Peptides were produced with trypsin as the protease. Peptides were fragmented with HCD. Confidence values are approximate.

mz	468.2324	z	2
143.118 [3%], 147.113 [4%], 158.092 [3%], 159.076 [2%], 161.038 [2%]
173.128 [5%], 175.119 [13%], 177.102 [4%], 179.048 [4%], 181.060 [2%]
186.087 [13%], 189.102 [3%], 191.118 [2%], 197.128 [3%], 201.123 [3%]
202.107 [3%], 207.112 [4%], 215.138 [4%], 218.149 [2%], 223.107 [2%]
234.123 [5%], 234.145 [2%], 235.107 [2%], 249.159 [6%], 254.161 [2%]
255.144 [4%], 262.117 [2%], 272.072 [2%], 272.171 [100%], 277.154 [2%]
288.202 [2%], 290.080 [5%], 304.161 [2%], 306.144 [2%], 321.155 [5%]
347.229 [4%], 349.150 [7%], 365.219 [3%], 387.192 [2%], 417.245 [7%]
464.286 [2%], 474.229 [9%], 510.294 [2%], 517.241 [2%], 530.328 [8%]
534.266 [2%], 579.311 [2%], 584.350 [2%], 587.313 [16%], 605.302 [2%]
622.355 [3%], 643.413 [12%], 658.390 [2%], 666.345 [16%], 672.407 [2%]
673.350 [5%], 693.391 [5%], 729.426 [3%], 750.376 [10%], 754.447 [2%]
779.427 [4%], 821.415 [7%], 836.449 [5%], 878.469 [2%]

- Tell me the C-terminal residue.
  Arginine, symbol R.

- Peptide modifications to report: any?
  Yes, namely carbamylation on the N-terminus.

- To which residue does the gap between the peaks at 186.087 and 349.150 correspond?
  The spacing of 163.063 matches tyrosine (Y), whose residue mass is 163.063.

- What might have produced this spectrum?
  [Carbamyl]-AAYLSDPR
How sure: secure, 99%
Other contenders: nothing close

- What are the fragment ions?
  y(1)+ 175.119 | y(2)+ 272.171 | y(4)+ 474.229 | y(5)+ 587.313 | y(6)+ 750.376 | y(7)+ 821.415 | b(2)+ 186.087 | b(3)+ 349.150 | y(2)-H2O+ 254.161 | y(2)-NH3+ 255.144 | a(2)+ 158.092 | a(3)+ 321.155 | int(LS-CO) 173.128 | int(LS) 201.123 | int(AY-CO) 207.112 | int(AY) 235.107 | int(YL-CO) 249.159 | int(YL) 277.154

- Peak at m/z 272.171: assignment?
  At m/z 272.171: y(2)+, corresponding to the last 2 residues (PR), charge 1+.

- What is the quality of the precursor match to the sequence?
  Referenced to the computed m/z of 468.2327, the error is -0.6 ppm.